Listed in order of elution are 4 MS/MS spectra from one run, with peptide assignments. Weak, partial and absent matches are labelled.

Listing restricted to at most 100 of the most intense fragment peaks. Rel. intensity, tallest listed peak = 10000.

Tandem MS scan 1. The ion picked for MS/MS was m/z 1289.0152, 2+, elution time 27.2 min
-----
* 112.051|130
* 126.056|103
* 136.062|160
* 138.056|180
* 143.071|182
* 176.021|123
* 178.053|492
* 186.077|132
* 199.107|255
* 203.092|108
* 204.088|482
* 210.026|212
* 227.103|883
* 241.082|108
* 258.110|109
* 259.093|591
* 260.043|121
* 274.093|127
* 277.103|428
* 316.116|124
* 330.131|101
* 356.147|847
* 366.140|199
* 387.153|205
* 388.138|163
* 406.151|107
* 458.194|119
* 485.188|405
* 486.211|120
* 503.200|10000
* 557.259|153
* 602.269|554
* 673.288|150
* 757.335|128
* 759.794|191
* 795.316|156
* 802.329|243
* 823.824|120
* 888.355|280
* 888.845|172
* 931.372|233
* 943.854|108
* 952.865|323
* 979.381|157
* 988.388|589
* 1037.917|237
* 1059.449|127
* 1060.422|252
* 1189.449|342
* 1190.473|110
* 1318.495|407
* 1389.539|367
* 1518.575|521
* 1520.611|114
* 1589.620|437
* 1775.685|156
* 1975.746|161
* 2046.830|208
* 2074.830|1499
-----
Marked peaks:
| m/z | ion |
|---|---|
| 199.11 | internal PE-CO |
| 227.10 | internal PE |
| 258.11 | internal EAG |
| 259.09 | y2-H2O |
| 277.10 | y2 |
| 316.12 | internal GEE |
| 330.13 | internal EEA |
| 356.15 | internal PEE |
| 387.15 | internal EAGE |
| 388.14 | y3-H2O |
| 406.15 | y3 |
| 485.19 | y4-H2O |
| 503.20 | y4 |
| 602.27 | y5 |
| 673.29 | b5 |
| 759.79 | b12 2+ |
| 795.32 | b13 2+ |
| 802.33 | b6 |
| 823.82 | b14 2+ |
| 888.36 | b15 2+ |
| 931.37 | b7 |
| 943.85 | b16-H2O 2+ |
| 952.87 | b16 2+ |
| 979.38 | b17-H2O 2+ |
| 988.39 | b17 2+ |
| 1037.92 | b18 2+ |
| 1059.45 | y10 |
| 1060.42 | b8 |
| 1189.45 | b9 |
| 1318.50 | b10 |
| 1389.54 | b11 |
| 1518.58 | b12 |
| 1589.62 | b13 |
| 1775.69 | b15 |
| 1975.75 | b17 |
| 2046.83 | a18 |
| 2074.83 | b18 |
Possible peptides: {"REEEEEEEEEAEAGEEAVPEEE": "confident, 99%"}
Formula: C102H153N25O53 | Monoisotopic mass: 2576.0046 Da | Matched intensity: 85% | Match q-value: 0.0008 | Order not shown by the fragments: R1-E5

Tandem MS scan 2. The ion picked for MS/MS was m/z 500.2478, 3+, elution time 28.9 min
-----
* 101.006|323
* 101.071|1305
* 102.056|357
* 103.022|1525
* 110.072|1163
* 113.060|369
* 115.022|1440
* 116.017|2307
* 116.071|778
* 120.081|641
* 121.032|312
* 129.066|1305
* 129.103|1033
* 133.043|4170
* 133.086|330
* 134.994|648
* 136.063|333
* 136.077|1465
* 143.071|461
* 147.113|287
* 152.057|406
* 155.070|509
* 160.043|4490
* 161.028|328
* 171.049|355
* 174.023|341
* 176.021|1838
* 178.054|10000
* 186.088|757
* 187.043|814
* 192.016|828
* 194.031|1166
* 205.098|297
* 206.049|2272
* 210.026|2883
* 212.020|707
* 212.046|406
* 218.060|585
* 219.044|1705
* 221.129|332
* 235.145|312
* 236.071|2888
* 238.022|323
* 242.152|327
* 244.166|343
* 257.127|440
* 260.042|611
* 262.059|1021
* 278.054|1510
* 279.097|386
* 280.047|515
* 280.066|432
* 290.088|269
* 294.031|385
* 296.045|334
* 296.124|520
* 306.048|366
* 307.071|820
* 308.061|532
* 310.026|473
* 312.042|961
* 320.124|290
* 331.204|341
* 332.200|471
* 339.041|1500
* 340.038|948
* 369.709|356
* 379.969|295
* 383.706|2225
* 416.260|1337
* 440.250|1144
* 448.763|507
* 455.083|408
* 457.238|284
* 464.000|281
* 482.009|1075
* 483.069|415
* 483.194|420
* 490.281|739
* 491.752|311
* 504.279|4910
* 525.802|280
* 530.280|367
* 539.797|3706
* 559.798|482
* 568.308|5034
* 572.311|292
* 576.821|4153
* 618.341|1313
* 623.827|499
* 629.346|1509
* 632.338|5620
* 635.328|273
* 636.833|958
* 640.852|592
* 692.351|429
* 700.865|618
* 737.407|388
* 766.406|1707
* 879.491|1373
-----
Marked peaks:
| m/z | ion |
|---|---|
| 101.07 | immonium Q |
| 102.06 | immonium E |
| 110.07 | immonium H |
| 133.04 | immonium C(cam) |
| 218.06 | y2-H2O |
| 236.07 | y2 |
| 257.13 | b4-NH3 2+ |
| 383.71 | b6 2+ |
| 440.25 | b7 2+ |
| 504.28 | b8 2+ |
| 530.28 | b4 |
| 539.80 | b9 2+ |
| 559.80 | b10-NH3 2+ |
| 568.31 | b10 2+ |
| 623.83 | b11-NH3 2+ |
| 629.35 | b5 |
| 632.34 | b11 2+ |
| 766.41 | b6 |
| 879.49 | b7 |
Possible peptides: {"MREIVHIQAGQC(cam)G": "tentative, 50%", "MREIVHLQAGQC(cam)G": "tentative, 50%"}
These differ only by I and L, which have the same mass.

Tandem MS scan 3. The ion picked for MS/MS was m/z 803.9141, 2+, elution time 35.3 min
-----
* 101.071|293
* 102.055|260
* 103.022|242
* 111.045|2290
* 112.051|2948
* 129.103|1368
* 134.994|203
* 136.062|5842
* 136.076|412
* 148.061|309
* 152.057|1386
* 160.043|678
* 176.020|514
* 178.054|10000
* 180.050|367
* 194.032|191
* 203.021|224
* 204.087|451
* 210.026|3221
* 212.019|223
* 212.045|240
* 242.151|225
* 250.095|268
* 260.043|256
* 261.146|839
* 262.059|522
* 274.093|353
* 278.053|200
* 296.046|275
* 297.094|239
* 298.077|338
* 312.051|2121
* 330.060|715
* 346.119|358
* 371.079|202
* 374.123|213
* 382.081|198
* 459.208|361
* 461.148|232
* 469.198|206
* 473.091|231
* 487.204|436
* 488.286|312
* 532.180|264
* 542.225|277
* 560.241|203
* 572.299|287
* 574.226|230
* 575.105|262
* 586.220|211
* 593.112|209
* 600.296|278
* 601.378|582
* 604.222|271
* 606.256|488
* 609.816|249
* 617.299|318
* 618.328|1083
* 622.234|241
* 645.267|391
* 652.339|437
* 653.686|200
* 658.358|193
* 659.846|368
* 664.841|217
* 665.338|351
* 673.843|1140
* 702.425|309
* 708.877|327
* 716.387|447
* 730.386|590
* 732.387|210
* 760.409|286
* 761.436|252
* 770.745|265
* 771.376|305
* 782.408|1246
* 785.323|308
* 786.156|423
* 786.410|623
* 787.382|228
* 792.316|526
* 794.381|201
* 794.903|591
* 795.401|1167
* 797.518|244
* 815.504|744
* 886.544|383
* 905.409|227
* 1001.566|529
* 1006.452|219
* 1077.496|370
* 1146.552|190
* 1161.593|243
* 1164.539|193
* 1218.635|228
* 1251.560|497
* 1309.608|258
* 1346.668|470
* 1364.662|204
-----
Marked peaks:
| m/z | ion |
|---|---|
| 101.07 | immonium Q |
| 102.06 | immonium E |
| 148.06 | y1 |
| 261.15 | y2 |
| 488.29 | b4 |
| 572.30 | b10-H2O 2+ |
| 601.38 | b5 |
| 606.26 | y5 |
| 609.82 | b11 2+ |
| 664.84 | b12-H2O 2+ |
| 665.34 | b12-NH3 2+ |
| 673.84 | b12 2+ |
| 702.43 | b6 |
| 730.39 | b13 2+ |
| 792.32 | y7 |
| 794.90 | precursor-H2O 2+ |
| 795.40 | precursor-NH3 2+ |
| 815.50 | b7 |
| 886.54 | b8 |
| 905.41 | y8 |
| 1001.57 | b9 |
| 1006.45 | y9 |
| 1161.59 | b10 |
| 1218.64 | b11 |
| 1346.67 | b12 |
Possible peptides: {"(carb)-TSKKITIADC(cam)GQLE": "fairly confident, 85%"}
Formula: C66H115N19O25S | Monoisotopic mass: 1605.8032 Da | Matched intensity: 18% | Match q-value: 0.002 | Order not shown by the fragments: T1-K4

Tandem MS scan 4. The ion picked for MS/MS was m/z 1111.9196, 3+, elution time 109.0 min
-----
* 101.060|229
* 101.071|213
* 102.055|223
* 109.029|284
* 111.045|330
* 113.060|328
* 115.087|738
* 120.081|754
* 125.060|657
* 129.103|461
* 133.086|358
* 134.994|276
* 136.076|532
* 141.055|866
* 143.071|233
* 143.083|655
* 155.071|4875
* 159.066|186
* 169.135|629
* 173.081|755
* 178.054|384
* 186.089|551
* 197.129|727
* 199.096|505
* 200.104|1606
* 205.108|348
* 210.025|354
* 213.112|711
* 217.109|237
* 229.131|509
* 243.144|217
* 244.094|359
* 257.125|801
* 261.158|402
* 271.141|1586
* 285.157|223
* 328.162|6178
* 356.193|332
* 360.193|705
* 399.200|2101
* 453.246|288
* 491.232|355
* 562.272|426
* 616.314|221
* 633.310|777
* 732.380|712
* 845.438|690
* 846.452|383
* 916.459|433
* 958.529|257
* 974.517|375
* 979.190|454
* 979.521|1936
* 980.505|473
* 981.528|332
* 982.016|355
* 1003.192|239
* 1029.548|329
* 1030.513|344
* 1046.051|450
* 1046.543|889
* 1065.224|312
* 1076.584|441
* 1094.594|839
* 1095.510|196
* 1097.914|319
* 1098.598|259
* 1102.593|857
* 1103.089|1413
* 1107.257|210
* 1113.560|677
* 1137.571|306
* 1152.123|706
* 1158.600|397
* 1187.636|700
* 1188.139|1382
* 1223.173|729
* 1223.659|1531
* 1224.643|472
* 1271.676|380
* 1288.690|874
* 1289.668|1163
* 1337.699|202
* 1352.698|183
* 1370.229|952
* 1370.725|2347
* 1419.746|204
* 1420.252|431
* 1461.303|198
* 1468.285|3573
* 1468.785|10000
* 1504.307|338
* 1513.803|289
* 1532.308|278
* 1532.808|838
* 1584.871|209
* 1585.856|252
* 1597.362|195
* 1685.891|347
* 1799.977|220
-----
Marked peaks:
| m/z | ion |
|---|---|
| 102.06 | immonium E |
| 115.09 | a1 |
| 129.10 | y1-H2O |
| 136.08 | immonium Y |
| 143.08 | b1 |
| 186.09 | internal GAG |
| 200.10 | b2 |
| 243.14 | a3 |
| 257.13 | internal NAA |
| 261.16 | y2 |
| 271.14 | b3 |
| 328.16 | b4 |
| 356.19 | internal LAGN |
| 360.19 | internal PVY |
| 399.20 | b5 |
| 491.23 | internal PVYM |
| 562.27 | internal PVYMA |
| 633.31 | internal PVYMAA |
| 845.44 | y8 |
| 916.46 | y9 |
| 981.53 | y18 2+ |
| 1029.55 | y10 |
| 1046.05 | y19 2+ |
| 1102.59 | y20 2+ |
| 1103.09 | y20 2+ M+1 |
| 1152.12 | y21 2+ |
| 1158.60 | y11 |
| 1187.64 | y22 2+ |
| 1188.14 | y22 2+ M+1 |
| 1223.17 | y23 2+ |
| 1271.68 | y12 |
| 1288.69 | y24 2+ |
| 1370.23 | y25 2+ |
| 1370.73 | y25 2+ M+1 |
| 1419.75 | y26 2+ |
| 1420.25 | y26 2+ M+1 |
| 1468.29 | y27 2+ |
| 1468.79 | y27 2+ M+1 |
| 1513.80 | y14 |
| 1532.31 | y29 2+ |
| 1532.81 | y29 2+ M+1 |
| 1584.87 | y15 |
| 1685.89 | y16 |
Possible peptides: {"(carb)-VGAGAPVYMAAVLEYLTAEILELAGNAARDNK": "fairly confident, 85%"}
Formula: C147H237N39O47S | Monoisotopic mass: 3332.7075 Da | Matched intensity: 61% | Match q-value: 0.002 | Order not shown by the fragments: Y15-L16, E19-I20, G25-D30, N31-K32

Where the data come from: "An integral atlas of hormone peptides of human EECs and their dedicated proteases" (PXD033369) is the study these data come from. The origin of the sample is Homo sapiens. Sample conditions: genotype: PCSK1 knockout. Proteins were cut into peptides with trypsin. Which instrument? Orbitrap Exploris 480.